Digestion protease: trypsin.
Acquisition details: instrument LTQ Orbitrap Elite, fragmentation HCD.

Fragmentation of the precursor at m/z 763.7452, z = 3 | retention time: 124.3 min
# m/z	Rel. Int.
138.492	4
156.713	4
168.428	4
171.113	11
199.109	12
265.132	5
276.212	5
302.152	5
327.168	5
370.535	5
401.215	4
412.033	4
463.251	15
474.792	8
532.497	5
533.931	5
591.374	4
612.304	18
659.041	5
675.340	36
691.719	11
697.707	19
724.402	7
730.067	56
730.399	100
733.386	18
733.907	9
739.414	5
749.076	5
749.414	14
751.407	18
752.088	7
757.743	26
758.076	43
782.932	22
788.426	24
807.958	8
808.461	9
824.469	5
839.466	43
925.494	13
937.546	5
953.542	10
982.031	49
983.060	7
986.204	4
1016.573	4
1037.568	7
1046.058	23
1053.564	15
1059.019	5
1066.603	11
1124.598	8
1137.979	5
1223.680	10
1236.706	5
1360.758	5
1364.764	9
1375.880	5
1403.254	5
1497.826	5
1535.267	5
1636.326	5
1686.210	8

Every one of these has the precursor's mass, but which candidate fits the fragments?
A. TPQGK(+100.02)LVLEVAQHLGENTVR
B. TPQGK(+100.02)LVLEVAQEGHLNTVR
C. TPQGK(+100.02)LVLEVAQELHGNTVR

Candidate A: TPQGK(+100.02)LVLEVAQHLGENTVR. Matches (b and y ions) = 19 for A, 16 for B and 15 for C.

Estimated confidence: almost certain
Fragment matches: 675.340 (y6) | 788.426 (y7) | 925.494 (y8) | 463.251 (y8++) | 1053.564 (y9) | 1124.598 (y10) | 1223.680 (y11) | 733.386 (y13++) | 782.932 (y14++) | 839.466 (y15++) | 953.542 (y16++) | 982.031 (y17++) | 1046.058 (y18++) | 730.067 (y19+++) | 199.109 (b2) | 327.168 (b3) | 612.304 (b5) | 824.469 (b7) | 937.546 (b8) | 1066.603 (b9) | 1236.706 (b11) | 1364.764 (b12) | 751.407 (b13++) | 807.958 (b14++) | 724.402 (y13-H2O++) | 1037.568 (y18-NH3++) | 171.113 (a2) | 757.743 (precursor-H2O+++) | 758.076 (precursor-NH3+++) | 730.399 (y19+++ isotope) | 808.461 (b14++ isotope)